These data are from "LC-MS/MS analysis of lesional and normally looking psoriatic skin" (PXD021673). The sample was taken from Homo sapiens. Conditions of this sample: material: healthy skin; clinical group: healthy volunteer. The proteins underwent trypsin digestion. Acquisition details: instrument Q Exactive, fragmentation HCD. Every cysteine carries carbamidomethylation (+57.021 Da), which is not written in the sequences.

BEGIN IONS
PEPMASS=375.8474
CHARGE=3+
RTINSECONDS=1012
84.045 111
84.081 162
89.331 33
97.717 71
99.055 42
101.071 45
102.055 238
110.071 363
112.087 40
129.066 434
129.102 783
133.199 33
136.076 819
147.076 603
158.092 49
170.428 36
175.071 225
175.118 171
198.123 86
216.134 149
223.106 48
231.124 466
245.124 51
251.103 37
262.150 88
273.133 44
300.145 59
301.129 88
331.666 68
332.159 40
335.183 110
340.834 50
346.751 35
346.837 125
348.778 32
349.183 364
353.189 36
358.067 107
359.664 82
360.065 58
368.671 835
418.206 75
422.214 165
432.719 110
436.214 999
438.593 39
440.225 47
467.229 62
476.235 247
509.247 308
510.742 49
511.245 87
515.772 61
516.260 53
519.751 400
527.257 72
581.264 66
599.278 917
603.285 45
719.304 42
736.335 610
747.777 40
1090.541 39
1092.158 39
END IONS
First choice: SSSKHYSSSR (prob. 0.99)
Mods: none; Calculated mass: 1124.5210 Da; Precursor error: -0.6 ppm; Cleavages seen: 9 of 9; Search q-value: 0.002; Species: Homo sapiens; Cleavage: one end was not made by the enzyme
Ions assigned: 84.08 = imm. K-NH3, 110.07 = imm. H, 112.09 = imm. R-NH3, 136.08 = imm. Y, 147.08 = a2, 158.09 = y1-NH3, 175.07 = b2, 175.12 = y1, 198.12 = internal SK-H2O, 216.13 = internal SK, 223.11 = internal YS-CO, 245.12 = y2-NH3, 251.10 = internal YS, 262.15 = y2, 273.13 = internal HY-CO, 300.15 = y5^2, 301.13 = internal HY, 332.16 = y3-NH3, 346.84 = y9^3, 349.18 = y3, 359.66 = y6-H2O^2, 368.67 = y6^2, 418.21 = y4-H2O, 432.72 = y7^2, 436.21 = y4, 440.23 = internal SSKH, 467.23 = y8-H2O^2, 476.24 = y8^2, 509.25 = b5-H2O, 510.74 = y9-H2O^2, 519.75 = y9^2, 527.26 = b5, 581.26 = y5-H2O, 599.28 = y5, 719.30 = y6-NH3, 736.34 = y6